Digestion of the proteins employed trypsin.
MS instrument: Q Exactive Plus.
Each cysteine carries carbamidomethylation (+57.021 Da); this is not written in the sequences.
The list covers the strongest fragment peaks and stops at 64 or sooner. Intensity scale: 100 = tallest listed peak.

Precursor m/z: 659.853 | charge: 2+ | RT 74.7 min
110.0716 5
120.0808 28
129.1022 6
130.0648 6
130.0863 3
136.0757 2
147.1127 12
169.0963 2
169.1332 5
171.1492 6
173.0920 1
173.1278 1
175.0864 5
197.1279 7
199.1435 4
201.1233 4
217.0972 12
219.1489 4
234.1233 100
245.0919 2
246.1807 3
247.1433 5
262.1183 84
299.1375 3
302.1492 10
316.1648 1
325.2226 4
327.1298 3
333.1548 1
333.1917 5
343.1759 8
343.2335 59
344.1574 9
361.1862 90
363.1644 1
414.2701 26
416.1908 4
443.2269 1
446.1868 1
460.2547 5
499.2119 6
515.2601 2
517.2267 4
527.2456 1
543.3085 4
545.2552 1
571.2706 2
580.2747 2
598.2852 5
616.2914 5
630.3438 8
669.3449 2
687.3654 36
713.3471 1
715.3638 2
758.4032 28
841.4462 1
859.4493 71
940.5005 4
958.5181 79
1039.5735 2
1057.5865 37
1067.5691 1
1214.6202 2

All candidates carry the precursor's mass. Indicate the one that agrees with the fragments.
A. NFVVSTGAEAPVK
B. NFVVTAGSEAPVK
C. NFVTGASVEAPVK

B; NFVVTAGSEAPVK. b and y ions matched in the spectrum: 11 for A, 14 for B and 9 for C.

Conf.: 99%
Matched peaks:
120.0808 immonium F
129.1022 y1-H2O
130.0863 y1-NH3
147.1127 y1
169.0963 internal AP
169.1332 internal PV-CO
171.1492 internal VV-CO
173.0920 internal TA
173.1278 internal VT-CO
197.1279 internal PV
199.1435 internal VV
201.1233 internal VT
219.1489 internal FV-CO
234.1233 a2
245.0919 b2-NH3
246.1807 y2
247.1433 internal FV
262.1183 b2
325.2226 y3-H2O
333.1917 a3
343.1759 b3-H2O
343.2335 y3
344.1574 b3-NH3
361.1862 b3
414.2701 y4
443.2269 b4-NH3
460.2547 b4
543.3085 y5
630.3438 y6
687.3654 y7
758.4032 y8
841.4462 y9-H2O
859.4493 y9
940.5005 y10-H2O
958.5181 y10
1039.5735 y11-H2O
1057.5865 y11